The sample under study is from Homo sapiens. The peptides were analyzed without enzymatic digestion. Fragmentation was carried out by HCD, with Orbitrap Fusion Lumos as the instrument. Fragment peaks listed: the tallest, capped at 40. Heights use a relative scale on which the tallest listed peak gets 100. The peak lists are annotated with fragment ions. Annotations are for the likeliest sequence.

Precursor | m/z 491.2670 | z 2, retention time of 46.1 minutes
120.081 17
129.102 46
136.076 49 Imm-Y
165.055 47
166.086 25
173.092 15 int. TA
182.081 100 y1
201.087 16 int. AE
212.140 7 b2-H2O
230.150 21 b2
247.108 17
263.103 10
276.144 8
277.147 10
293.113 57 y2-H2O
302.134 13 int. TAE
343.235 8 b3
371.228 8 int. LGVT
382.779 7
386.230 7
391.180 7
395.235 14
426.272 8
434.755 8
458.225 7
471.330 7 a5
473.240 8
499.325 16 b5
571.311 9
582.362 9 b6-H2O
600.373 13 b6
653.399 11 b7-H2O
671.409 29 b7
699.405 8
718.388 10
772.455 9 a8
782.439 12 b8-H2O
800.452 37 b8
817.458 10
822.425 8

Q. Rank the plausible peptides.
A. TKLGVTAEY (secure, 99%)

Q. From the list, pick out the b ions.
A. b2, b3, b5, b6, b7 and b8.

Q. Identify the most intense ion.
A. m/z 182.081 is due to y1, that is, the last residue (Y), charge 1+.

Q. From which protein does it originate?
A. Protein HEG homolog 1 (HEG1, Q9ULI3), residues 929 to 937.